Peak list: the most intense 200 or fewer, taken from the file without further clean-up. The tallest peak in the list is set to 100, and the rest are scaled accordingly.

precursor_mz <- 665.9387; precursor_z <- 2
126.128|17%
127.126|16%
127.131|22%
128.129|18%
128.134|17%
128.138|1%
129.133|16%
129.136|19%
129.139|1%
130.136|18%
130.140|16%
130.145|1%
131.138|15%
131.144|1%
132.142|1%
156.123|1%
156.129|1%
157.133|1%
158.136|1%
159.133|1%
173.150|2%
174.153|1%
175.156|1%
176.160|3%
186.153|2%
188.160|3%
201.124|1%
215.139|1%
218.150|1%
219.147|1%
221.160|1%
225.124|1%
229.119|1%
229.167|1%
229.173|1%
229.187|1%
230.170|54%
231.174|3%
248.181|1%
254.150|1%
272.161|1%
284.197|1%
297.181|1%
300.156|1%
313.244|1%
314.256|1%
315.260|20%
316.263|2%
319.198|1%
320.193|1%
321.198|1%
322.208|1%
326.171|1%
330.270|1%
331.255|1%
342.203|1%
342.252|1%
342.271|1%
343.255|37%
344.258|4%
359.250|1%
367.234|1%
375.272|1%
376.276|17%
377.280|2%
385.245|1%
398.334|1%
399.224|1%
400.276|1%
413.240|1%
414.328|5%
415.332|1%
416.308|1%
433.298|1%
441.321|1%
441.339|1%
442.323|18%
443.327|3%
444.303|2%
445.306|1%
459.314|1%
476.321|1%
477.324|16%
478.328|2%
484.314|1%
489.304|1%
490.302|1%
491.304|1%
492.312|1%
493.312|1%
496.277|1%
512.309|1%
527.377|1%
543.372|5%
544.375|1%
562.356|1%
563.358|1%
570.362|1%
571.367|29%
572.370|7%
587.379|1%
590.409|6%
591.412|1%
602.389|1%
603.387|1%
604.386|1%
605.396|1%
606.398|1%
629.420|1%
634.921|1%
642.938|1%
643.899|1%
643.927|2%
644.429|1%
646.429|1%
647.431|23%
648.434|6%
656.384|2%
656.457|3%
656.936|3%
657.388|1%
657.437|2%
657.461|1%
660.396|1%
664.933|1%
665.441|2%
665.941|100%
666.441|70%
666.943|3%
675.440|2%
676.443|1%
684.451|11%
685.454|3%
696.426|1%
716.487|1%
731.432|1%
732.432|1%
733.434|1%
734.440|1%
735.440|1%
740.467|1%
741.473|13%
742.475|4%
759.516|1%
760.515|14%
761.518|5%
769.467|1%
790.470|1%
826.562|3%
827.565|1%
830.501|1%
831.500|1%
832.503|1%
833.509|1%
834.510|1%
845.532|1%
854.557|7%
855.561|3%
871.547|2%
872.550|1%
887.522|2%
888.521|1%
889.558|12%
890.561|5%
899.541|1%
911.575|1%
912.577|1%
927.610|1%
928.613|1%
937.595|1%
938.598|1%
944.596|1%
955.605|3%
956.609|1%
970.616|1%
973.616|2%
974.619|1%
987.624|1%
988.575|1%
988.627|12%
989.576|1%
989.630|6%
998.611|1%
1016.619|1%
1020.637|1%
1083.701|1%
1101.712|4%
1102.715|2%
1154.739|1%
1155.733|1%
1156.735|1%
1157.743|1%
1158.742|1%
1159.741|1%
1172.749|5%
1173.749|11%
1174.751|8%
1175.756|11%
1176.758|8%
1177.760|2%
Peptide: [+229.1629]-LVELGLTK[+229.1629]
Reliability: secure, 99%
Mods: a TMT 6/10/11-plex tag on the N-terminus and a TMT 6/10/11-plex tag on K8
Elemental formula: C56[13C]8H113N11[15N]2O16
Theoretical neutral mass: 1329.8637 Da
Precursor mass error: -0.7 ppm
Intensity explained: 86%
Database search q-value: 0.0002
Order not shown by the fragments: none
Fragment matches: prec^2+ 665.941 | prec^2+ isotope 666.441 | whole tag 230.170 | b1 343.255 | b3 571.367 | y4 647.431 | reporter ion 127.131 | a1 315.260 | reporter ion 129.136 | reporter ion 130.136 | b2 442.323 | reporter ion 128.129 | reporter ion 126.128 | reporter ion 128.134 | y1 376.276 | reporter ion 130.140 | reporter ion 127.126 | y2 477.324 | reporter ion 129.133 | reporter ion 131.138 | y5 760.515 | b5 741.473 | y6 889.558 | y7 988.627 | b4 684.451 | b6 854.557 | b3 isotope 572.370 | y3 590.409 | y4 isotope 648.434 | y7 isotope 989.630 | a3 543.372 | a2 414.328 | y6 isotope 890.561 | y5 isotope 761.518 | b1 isotope 344.258 | b5 isotope 742.475 | b6 isotope 855.561 | whole tag isotope 231.174 | b4 isotope 685.454 | b7 955.605 | b2 isotope 443.327 | a4 656.457 | prec-H2O^2+ 656.936 | prec^2+ 2nd isotope 666.943 | a6 826.562 | y6-H2O 871.547 | y2 isotope 478.328 | a1 isotope 316.263 | y1 isotope 377.280 | prec-H2O^2+ isotope 657.437 | b7 isotope 956.609 | y3 isotope 591.412 | internal-VE 229.119 | a3 isotope 544.375 | a6 isotope 827.565 | y6-H2O isotope 872.550 | internal-VELG 399.224 | y2-H2O 459.314 | b7-H2O 937.595 | a2 isotope 415.332 | y4-H2O 629.420 | reporter ion 129.139 | reporter ion 130.145 | reporter ion 128.138 | internal-VEL 342.203 | internal-ELG 300.156 | a7 927.610 | reporter ion 131.144 | internal-VE-CO 201.124 | internal-LGLT 385.245 | internal-LT 215.139 | y7-H2O 970.616 | internal-ELGL 413.240 | y1-NH3 359.250 | b7-H2O isotope 938.598 | reporter ion isotope 132.142 | internal-LGL 284.197 | internal-GLT-H2O 254.150 | internal-GLT 272.161 | a7 isotope 928.613

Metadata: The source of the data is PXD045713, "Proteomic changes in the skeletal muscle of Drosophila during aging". Organism: Drosophila melanogaster. Experimental condition: run type: fraction series; strain: w1118; material: thorax (skeletal muscle), male; mixed conditions: age 1 week and 8 weeks; fraction: 8. The peptides result from digestion with trypsin. The fragmentation method was HCD, and the measurements were made on Orbitrap Fusion.